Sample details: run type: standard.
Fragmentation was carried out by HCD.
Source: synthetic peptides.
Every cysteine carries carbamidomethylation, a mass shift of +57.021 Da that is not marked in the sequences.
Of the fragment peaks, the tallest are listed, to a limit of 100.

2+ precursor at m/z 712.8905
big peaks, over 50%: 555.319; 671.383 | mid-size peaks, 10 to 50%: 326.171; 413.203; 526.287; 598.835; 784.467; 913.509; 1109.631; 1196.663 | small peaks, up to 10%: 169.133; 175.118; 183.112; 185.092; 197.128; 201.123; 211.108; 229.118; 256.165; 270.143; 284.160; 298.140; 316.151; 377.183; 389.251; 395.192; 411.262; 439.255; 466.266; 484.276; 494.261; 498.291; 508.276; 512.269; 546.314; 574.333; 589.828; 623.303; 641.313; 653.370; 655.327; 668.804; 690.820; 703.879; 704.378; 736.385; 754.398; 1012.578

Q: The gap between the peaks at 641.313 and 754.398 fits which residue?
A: Observed difference: 113.085. Matching residue: leucine or isoleucine (L/I). Residue mass: 113.084.

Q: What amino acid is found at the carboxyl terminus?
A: It is arginine (R).

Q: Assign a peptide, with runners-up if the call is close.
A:
1) EVSPVEIPGQTLR, probability 0.99

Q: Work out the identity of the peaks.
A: y6+ (671.38) | y10++ (555.32) | y11++ (598.84) | y8+ (913.51) | y10+ (1109.63) | y7+ (784.47) | int(PVE) (326.17) | y11+ (1196.66) | b4+ (413.20) | int(PVEI) (439.26) | a2+ (201.12) | b6-H2O+ (623.30) | b3-H2O+ (298.14) | b7+ (754.40) | b2+ (229.12) | b5-H2O+ (494.26) | y9+ (1012.58) | int(PV-CO) (169.13) | b6+ (641.31) | int(PV) (197.13) | b3+ (316.15) | int(VSP) (284.16) | b7-H2O+ (736.39) | y11-H2O++ (589.83) | b4-H2O+ (395.19) | y5+ (574.33) | b5+ (512.27) | int(SP) (185.09) | b2-H2O+ (211.11) | y10-H2O++ (546.31) | y6-H2O+ (653.37) | y3+ (389.25) | y1+ (175.12) | a5+ (484.28) | p-NH3++ (704.38) | p-H2O++ (703.88)

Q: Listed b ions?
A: b2, b3, b4, b5, b6 and b7.

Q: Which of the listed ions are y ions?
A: y1, y3, y5, y6, y7, y8, y9, y10 and y11.

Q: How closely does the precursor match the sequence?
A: We calculate m/z 712.8908, so the error is -0.5 ppm.